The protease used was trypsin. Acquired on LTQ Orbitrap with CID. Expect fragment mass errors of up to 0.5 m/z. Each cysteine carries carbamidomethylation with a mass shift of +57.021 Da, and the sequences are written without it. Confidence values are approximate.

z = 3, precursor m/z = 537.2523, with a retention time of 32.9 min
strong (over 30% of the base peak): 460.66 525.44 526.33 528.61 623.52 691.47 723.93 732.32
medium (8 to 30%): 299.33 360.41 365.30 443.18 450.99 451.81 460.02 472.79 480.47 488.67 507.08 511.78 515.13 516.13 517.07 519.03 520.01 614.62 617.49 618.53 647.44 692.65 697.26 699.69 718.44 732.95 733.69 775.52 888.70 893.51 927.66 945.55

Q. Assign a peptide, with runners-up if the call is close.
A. GRQGYESNTHDFAK (confidence 0.99)

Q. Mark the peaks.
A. {"365.30": "y3", "460.66": "y8(2+)", "480.47": "y4", "614.62": "b11-H2O(2+)", "617.49": "y5", "618.53": "y5 iso1", "623.52": "b11(2+)", "691.47": "b6", "692.65": "b6 iso1", "697.26": "b12(2+)", "718.44": "y6", "732.32": "b13(2+)"}

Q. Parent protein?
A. Alpha/beta hydrolase (E0H31_02700, A0A8G2J320, Rhizobium leguminosarum), residues 212 to 225 (other genes whose proteins hold it: 1).

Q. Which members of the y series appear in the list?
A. y3, y4, y5, y6 and y8.

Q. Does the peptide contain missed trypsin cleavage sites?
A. Missed cleavage count: 1; located after R2.